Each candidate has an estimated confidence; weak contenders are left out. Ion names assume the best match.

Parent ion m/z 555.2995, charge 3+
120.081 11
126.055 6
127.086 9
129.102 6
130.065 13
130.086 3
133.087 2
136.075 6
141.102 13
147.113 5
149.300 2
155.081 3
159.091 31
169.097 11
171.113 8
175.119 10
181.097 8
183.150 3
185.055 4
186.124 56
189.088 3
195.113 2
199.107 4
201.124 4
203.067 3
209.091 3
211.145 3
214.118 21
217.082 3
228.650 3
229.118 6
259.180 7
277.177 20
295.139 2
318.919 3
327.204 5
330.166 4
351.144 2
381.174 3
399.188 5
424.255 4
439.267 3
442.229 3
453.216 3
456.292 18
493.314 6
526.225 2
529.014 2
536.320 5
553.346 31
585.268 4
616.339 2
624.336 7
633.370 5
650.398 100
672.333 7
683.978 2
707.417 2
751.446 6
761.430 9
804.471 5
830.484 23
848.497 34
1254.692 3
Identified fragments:
175.119: y1 +R
456.292: y4 +PAL
228.650: y4++
553.346: y5 +P
277.177: y5++
650.398: y6 +P
751.446: y7 +T
848.497: y8 +P
214.118: b2 +NV
327.204: b3 +L
442.229: b4 +D
439.267: y4-NH3
536.320: y5-NH3
633.370: y6-NH3
830.484: y8-H2O
186.124: a2
141.102: int. PA-CO
169.097: int. PA
171.113: int. PT-CO
181.097: int. PT-H2O
189.088: int. TS
195.113: int. PP
199.107: int. PT
201.124: int. LD-CO
217.082: int. DT
229.118: int. LD
330.166: int. LDT
159.091: imm(W)
Best match: NVLDTSWPTPPPALR (prob. 99%)
Formula: C76H118N20O22; Calculated monoisotopic mass: 1662.8730 Da; Error: +2.2 ppm; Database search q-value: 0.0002; Species: Rattus norvegicus; Precursor neutral mass: 1662.877 Da

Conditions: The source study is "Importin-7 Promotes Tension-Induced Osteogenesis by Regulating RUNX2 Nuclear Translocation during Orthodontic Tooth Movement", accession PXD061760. Organism: Rattus norvegicus. Recorded for this sample: material: bone marrow mesenchymal stem cells (lysate); pull-down: anti-IPO7 antibody; extract: immunoprecipitate. Protease used: trypsin. Which instrument? Q Exactive. The software merged each recognised isotope cluster into one peak at charge 1.